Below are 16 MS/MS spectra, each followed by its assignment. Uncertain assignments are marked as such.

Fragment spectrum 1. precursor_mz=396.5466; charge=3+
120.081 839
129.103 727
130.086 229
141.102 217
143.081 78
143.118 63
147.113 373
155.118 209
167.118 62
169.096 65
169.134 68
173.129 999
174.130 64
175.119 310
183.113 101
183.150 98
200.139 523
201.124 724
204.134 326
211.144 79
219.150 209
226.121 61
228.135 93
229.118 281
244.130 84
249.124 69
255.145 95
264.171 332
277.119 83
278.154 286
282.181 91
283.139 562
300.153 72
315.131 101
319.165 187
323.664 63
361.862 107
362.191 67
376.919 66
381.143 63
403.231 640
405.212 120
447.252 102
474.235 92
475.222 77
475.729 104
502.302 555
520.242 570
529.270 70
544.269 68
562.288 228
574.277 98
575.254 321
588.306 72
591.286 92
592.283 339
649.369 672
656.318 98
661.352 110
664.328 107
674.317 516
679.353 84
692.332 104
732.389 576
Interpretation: NIDLAVDKDGK
Match confidence: high
Modifications: none
Monoisotopic mass: 1186.6194 Da
Explained intensity: 24%
Ion assignments: y1-H2O at 129.103, y7 at 732.389, a2 at 200.139, y1 at 147.113, y2 at 204.134, y1-NH3 at 130.086, y5 at 562.288, y3 at 319.165, y6 at 661.352, y4 at 447.252, b2 at 228.135, y5-H2O at 544.269

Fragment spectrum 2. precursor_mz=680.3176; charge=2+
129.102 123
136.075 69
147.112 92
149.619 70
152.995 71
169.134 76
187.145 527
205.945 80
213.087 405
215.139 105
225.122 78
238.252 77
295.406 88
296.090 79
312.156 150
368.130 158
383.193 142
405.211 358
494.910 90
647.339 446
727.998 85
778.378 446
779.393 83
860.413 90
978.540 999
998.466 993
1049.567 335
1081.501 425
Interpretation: no reliable match

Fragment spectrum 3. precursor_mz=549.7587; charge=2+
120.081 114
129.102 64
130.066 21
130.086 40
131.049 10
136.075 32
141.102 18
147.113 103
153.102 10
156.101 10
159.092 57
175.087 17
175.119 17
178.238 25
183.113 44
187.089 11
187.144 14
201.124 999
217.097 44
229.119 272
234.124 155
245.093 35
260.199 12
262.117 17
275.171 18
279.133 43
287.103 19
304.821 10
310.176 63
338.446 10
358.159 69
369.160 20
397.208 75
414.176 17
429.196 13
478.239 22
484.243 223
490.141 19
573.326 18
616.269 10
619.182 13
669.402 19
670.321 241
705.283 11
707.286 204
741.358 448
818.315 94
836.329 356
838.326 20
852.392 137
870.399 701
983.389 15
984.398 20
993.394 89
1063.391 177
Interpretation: DLEAWSSYK
Match confidence: high
Modifications: none
Monoisotopic mass: 1097.5029 Da
Explained intensity: 66%
Ion assignments: a2 at 201.124, y7 at 870.399, y6 at 741.358, b2 at 229.119, y5 at 670.321, y4 at 484.243, y7-H2O at 852.392, y1 at 147.113, y3 at 397.208, b3 at 358.159, y1-H2O at 129.102, y2 at 310.176, W immonium at 159.092, y1-NH3 at 130.086, Y immonium at 136.075, b4 at 429.196

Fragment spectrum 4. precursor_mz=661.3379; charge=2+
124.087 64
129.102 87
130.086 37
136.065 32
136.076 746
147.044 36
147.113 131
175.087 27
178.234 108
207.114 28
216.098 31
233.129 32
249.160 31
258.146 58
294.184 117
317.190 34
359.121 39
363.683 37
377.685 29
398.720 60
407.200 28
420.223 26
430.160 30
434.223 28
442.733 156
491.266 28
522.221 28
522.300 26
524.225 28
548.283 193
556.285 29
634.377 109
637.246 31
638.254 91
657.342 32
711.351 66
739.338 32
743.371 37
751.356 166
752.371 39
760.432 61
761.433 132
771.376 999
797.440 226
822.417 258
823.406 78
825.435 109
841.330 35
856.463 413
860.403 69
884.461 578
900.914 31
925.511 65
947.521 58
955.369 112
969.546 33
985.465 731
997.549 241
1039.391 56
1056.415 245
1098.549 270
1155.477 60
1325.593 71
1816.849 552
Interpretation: no confident match

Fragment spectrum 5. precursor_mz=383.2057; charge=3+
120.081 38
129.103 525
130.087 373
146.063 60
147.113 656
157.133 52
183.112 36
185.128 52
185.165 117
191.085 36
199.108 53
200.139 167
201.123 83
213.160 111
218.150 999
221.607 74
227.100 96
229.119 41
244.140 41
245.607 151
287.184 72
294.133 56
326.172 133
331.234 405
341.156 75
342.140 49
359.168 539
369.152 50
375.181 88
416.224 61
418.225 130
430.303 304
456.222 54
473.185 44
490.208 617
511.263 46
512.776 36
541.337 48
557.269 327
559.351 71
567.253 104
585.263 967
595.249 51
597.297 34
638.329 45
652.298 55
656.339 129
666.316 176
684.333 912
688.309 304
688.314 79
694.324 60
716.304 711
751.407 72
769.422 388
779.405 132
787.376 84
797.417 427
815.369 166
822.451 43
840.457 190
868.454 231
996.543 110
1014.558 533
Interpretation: no peptide assigned

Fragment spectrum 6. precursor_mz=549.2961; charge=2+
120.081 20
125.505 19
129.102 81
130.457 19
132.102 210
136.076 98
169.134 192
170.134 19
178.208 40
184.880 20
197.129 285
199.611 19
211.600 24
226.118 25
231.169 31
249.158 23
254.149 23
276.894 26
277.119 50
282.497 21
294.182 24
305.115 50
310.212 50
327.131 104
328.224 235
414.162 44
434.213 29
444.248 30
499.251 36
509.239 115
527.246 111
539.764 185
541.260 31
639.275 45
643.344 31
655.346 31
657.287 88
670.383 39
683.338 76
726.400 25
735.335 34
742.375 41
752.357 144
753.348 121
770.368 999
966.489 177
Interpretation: DKPNDSLPVL
Match confidence: medium
Ion assignments: b7 at 770.368, internal PV at 197.129, y3 at 328.224, y1 at 132.102, internal PV-CO at 169.134, b9 at 966.489, b7-H2O at 752.357, b7-NH3 at 753.348, internal PNDSL at 527.246, internal PND at 327.131, b6 at 657.287, y3-H2O at 310.212, b5-NH3(2+) at 277.119, b6-H2O at 639.275, internal PNDS at 414.162, a7 at 742.375, y2 at 231.169, b8(2+) at 434.213, b2-H2O at 226.118

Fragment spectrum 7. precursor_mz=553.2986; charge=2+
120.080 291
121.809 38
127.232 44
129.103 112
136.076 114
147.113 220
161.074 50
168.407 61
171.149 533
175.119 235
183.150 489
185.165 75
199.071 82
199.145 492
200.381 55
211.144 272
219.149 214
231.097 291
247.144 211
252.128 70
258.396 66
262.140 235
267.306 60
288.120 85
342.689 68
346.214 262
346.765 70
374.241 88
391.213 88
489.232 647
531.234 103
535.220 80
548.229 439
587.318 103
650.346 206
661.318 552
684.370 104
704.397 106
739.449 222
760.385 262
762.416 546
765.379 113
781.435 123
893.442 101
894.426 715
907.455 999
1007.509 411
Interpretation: VVFVLGDNDK
Match confidence: fairly high
Modifications: none
Monoisotopic mass: 1104.5815 Da
Explained intensity: 41%
Ion assignments: y8 at 907.455, y6 at 661.318, a2 at 171.149, b2 at 199.145, y5 at 548.229, F immonium at 120.080, b3 at 346.214, y7 at 760.385, y2 at 262.140, y1 at 147.113, y1-H2O at 129.103

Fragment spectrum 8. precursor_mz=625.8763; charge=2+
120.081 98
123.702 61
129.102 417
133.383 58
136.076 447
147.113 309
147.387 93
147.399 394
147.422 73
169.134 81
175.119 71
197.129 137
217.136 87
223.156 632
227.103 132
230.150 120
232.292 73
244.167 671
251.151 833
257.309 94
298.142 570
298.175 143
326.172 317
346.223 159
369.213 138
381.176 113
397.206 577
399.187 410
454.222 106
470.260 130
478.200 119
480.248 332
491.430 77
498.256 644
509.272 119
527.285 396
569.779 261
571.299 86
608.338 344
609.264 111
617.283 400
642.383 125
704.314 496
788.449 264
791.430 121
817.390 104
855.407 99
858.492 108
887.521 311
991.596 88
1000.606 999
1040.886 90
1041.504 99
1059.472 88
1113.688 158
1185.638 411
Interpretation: HLIVAQEISIK
Match confidence: fairly high
Modifications: none
Monoisotopic mass: 1249.7394 Da
Explained intensity: 29%
Ion assignments: y9 at 1000.606, b2 at 251.151, a2 at 223.156, y1-H2O at 129.102, y8 at 887.521, y1 at 147.113, y7 at 788.449, b3-H2O at 346.223, y10 at 1113.688

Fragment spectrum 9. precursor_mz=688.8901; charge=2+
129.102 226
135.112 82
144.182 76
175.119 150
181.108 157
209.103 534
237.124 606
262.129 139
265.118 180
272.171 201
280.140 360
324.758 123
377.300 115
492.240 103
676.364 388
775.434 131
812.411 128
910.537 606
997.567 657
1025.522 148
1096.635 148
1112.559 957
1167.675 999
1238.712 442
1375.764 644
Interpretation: not identified

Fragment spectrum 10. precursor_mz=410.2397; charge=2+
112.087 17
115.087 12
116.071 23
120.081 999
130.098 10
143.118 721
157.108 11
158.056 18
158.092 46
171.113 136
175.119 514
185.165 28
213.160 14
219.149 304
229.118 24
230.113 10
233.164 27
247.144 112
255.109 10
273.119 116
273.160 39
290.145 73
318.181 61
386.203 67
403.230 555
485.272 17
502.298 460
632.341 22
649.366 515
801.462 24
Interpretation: GLFVIDR
Match confidence: fairly high
Modifications: none
Monoisotopic mass: 818.4650 Da
Explained intensity: 97%
Ion assignments: F immonium at 120.081, a2 at 143.118, y3 at 403.230, y5 at 649.366, y1 at 175.119, y4 at 502.298, internal FV-CO at 219.149, b2 at 171.113, y2-NH3 at 273.119, internal FV at 247.144, y2 at 290.145, y3-NH3 at 386.203, b3 at 318.181, y1-NH3 at 158.092, internal VI-CO at 185.165, internal ID at 229.118, y5-NH3 at 632.341, R-NH3 immonium at 112.087, y4-NH3 at 485.272, internal VI at 213.160, y1-H2O at 157.108

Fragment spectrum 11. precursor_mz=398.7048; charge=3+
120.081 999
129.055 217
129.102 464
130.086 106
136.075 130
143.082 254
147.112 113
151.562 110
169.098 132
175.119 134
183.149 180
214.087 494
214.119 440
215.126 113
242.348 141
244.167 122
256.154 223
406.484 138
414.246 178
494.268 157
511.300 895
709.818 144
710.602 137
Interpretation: no confident match

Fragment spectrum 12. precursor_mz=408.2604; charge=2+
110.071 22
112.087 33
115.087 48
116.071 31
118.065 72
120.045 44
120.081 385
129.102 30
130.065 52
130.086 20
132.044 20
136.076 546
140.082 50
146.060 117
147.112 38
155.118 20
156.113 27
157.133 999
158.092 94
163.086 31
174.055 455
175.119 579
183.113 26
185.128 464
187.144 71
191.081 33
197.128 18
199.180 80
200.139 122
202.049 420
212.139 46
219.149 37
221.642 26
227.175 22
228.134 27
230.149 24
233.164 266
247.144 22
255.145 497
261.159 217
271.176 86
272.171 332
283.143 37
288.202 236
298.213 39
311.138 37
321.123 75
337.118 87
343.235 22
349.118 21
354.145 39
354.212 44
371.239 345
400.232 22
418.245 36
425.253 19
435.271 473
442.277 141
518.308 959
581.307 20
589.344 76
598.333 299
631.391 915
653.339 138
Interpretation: ALLFVPR
Match confidence: medium
Ion assignments: a2 at 157.133, y4 at 518.308, y5 at 631.391, y1 at 175.119, y2-NH3 at 255.145, b2 at 185.128, F immonium at 120.081, y3 at 371.239, y2 at 272.171, internal LF-CO at 233.164, internal LF at 261.159, y1-NH3 at 158.092, internal LL-CO at 199.180, y3-NH3 at 354.212, b3 at 298.213, internal FV-CO at 219.149, R-NH3 immonium at 112.087, internal LL at 227.175, internal FV at 247.144, internal VP at 197.128

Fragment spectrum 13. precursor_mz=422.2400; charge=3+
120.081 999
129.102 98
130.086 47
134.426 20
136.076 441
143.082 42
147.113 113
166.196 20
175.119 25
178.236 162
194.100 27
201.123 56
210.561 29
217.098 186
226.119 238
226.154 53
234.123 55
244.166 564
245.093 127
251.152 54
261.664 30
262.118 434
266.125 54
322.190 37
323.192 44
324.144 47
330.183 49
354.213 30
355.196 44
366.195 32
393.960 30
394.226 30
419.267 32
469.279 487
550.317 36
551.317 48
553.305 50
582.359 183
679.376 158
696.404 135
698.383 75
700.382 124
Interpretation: not identified

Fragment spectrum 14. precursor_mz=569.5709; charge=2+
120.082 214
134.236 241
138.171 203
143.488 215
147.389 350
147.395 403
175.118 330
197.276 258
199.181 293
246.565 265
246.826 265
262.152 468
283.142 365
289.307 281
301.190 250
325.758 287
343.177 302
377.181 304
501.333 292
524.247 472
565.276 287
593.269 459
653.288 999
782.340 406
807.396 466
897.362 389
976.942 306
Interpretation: not identified

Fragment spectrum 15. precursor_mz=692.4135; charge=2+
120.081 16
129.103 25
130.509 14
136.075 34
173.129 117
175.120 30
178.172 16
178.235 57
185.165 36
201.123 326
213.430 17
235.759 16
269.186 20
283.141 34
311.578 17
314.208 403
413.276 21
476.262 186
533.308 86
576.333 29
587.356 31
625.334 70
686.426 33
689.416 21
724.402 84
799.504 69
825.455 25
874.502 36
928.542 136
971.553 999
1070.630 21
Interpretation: SILVPGQISAAVTK
Match confidence: fairly high
Modifications: none
Monoisotopic mass: 1382.8133 Da
Explained intensity: 67%
Ion assignments: y10 at 971.553, b3 at 314.208, b2 at 201.123, a2 at 173.129, y9 at 874.502, internal PGQ at 283.141, y6 at 576.333, y1-H2O at 129.103, y7 at 689.416, b4 at 413.276, y11 at 1070.630

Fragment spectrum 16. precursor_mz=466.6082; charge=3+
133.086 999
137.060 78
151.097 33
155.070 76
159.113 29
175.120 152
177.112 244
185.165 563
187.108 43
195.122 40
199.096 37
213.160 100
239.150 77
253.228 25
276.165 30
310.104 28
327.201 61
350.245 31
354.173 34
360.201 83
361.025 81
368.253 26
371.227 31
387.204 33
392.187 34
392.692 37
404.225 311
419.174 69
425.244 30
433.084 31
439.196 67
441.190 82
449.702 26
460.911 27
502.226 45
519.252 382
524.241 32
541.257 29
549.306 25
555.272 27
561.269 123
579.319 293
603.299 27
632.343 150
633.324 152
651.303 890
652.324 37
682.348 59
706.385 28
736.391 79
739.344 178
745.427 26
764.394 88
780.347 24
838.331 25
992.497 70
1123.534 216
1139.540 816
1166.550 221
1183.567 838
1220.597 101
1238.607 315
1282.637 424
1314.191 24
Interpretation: unknown

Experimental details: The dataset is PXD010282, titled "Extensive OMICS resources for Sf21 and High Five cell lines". Species listed for the study: Spodoptera frugiperda and Trichoplusia ni. The digest was prepared with trypsin. Fragments with a clear isotope pattern were recalculated as singly charged ions.